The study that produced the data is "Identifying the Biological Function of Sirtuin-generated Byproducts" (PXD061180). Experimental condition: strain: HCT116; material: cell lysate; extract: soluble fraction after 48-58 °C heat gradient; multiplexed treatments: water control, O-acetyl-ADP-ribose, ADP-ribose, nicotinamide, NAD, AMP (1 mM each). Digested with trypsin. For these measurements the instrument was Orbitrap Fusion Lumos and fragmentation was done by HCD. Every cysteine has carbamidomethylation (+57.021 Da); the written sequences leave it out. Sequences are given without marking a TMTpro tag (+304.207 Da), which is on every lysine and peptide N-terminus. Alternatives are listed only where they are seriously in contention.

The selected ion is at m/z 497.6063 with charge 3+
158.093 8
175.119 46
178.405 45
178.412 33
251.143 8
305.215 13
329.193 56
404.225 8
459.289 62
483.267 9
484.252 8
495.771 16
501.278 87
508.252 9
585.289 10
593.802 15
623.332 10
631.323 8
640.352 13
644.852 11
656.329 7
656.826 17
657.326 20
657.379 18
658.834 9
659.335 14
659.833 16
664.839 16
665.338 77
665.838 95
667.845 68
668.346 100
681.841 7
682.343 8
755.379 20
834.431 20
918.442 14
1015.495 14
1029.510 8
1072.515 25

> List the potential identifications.
PGPYDRPGTAR (99%)

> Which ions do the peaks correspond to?
175.119 is y1; 404.225 is y4; 501.278 is y5; 251.143 is y5 2+; 657.379 is y6; 329.193 is y6 2+; 459.289 is b2; 834.431 is b5; 495.771 is b6 2+; 623.332 is b9 2+; 158.093 is y1-NH3; 483.267 is y5-H2O; 484.252 is y5-NH3; 640.352 is y6-NH3; 755.379 is y7-NH3; 918.442 is y8-NH3; 1015.495 is y9-NH3; 508.252 is y9-NH3 2+; 1072.515 is y10-NH3; 305.215 is cleaved tag

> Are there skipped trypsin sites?
No site was missed.

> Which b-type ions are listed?
b2, b5, b6 and b9.